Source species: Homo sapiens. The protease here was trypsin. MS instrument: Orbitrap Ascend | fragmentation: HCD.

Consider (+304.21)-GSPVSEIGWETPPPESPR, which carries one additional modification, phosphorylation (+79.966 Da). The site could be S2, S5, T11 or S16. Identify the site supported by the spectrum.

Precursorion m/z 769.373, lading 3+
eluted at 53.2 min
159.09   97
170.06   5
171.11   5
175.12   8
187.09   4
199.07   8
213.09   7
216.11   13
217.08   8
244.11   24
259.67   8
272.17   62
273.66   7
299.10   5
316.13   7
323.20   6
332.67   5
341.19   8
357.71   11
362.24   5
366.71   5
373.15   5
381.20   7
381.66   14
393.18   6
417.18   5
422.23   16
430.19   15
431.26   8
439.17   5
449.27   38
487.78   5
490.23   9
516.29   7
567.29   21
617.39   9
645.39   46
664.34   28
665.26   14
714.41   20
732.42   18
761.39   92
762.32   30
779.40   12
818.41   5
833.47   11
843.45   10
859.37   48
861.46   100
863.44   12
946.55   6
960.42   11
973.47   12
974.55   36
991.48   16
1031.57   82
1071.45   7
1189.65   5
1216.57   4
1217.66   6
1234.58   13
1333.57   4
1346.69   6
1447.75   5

Putting the modification on S16 matches y7 2+ at 430.19, y6 at 762.32 and y7 at 859.37; putting it on T11 does not. ion(s): y7 at 859.37, b6 at 861.46 and b8 at 1031.57 | fits: S16 | does not fit: S5. Agreement with y7 at 859.37, b6 at 861.46 and b8 at 1031.57 is found for S16 but not for S2. Assigned site S16: (+304.21)-GSPVSEIGWETPPPES(+79.97)PR.

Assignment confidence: firm
What each peak is:
159.09,imm W
171.11,int(IG)
175.12,y1
199.07,int(SE-H2O)
216.11,int(GW-CO)
217.08,int(SE)
244.11,int(GW)
272.17,y2
316.13,int(WE)
332.67,y6-H3PO4 2+
341.19,y3-H3PO4
362.24,b1
373.15,y6-NH3 2+
381.20,y7-H3PO4 2+
381.66,y6 2+
417.18,int(WET)
430.19,y7 2+
431.26,b2-H2O
439.17,y3
449.27,b2
567.29,y5-H3PO4
617.39,a4
645.39,b4
664.34,y6-H3PO4
665.26,y5
714.41,b5-H2O
732.42,b5
761.39,y7-H3PO4
762.32,y6
833.47,a6
843.45,b6-H2O
859.37,y7
861.46,b6
946.55,a7
960.42,y8
974.55,b7
991.48,y9-H3PO4
1031.57,b8
1071.45,y9-H2O
1234.58,y11-H3PO4
1346.69,b10
1447.75,b11